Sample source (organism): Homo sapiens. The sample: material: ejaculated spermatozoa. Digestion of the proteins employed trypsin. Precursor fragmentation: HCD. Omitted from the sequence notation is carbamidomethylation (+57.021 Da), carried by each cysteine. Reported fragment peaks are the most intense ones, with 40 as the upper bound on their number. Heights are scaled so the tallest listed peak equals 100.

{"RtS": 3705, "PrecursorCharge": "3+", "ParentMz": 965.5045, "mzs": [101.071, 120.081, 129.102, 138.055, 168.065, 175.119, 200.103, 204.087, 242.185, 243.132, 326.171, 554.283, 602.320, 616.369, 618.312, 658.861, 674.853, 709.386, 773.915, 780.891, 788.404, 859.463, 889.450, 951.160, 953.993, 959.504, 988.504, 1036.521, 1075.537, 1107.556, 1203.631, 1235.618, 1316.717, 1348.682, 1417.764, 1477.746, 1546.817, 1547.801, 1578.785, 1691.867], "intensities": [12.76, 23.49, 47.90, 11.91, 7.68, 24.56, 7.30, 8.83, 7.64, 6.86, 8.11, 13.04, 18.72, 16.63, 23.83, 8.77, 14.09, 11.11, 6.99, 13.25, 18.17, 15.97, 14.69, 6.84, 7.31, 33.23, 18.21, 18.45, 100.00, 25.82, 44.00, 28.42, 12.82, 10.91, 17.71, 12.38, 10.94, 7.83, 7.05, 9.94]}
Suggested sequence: RFLAQGDTFAQLETLKSENEQTLVR
Posterior probability: 99%
Runners-up: -
Molecular formula: C126H204N36O42
Calculated monoisotopic mass: 2893.4934 Da
Mass error: -0.6 ppm
Observed mass: 2893.492 Da
Peak identities:
| m/z | ion |
|---|---|
| 101.071 | imm(Q) |
| 120.081 | imm(F) |
| 175.119 | y(1) |
| 200.103 | int AQ |
| 242.185 | int LK |
| 243.132 | int LE |
| 554.283 | b(10) 2+ |
| 602.320 | y(10) 2+ |
| 618.312 | b(11) 2+ |
| 658.861 | y(11) 2+ |
| 674.853 | b(12) 2+ |
| 709.386 | y(12) 2+ |
| 780.891 | b(14)-H2O 2+ |
| 788.404 | b(7) |
| 859.463 | y(7) |
| 889.450 | b(8) |
| 959.504 | parent-H2O 3+ |
| 988.504 | y(8) |
| 1036.521 | b(9) |
| 1075.537 | y(9) |
| 1107.556 | b(10) |
| 1203.631 | y(10) |
| 1235.618 | b(11) |
| 1316.717 | y(11) |
| 1417.764 | y(12) |
| 1477.746 | b(13) |
| 1546.817 | y(13) |
| 1578.785 | b(14) |
| 1691.867 | b(15) |